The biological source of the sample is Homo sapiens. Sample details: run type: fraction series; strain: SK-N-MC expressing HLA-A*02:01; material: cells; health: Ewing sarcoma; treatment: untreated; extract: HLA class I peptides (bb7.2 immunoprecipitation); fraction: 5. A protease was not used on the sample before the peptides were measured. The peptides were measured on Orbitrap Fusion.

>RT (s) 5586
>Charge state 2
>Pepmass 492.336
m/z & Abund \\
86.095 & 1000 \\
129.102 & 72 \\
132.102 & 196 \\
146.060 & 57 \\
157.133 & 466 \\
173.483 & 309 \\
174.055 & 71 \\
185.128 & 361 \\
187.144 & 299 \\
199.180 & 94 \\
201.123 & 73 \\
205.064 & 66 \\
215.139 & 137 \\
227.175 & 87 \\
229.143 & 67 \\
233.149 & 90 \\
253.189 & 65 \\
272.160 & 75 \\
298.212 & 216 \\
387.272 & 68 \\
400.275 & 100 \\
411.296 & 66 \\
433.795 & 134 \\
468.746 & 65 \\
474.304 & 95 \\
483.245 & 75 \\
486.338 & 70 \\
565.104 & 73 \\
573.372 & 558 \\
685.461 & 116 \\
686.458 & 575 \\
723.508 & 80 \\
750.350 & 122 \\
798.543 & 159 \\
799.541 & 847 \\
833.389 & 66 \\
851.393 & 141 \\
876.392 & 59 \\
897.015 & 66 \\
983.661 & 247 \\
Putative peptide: ALLLSVLRV (prob. 99%)
Cleavages seen: 6 of 8; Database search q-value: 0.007; From protein: Transmembrane protein 35B (TMEM35B, Q8NCS4); Residues: 2-10; Protein's organism: Homo sapiens; Precursor neutral mass: 982.657 Da; Order not fixed by the main ion series: A1-L2, L7-R8
Assignments: y_3 at 387.27 | y_4 at 486.34 | y_5 at 573.37 | y_6 at 686.46 | y_7 at 799.54 | y_7++ at 400.28 | b_2 at 185.13 | b_3 at 298.21 | b_4 at 411.30 | b_8++ at 433.80 | a_2 at 157.13 | parent at 983.66 | internal LL-CO at 199.18 | internal LS at 201.12 | internal LL at 227.18 | imm L/I at 86.10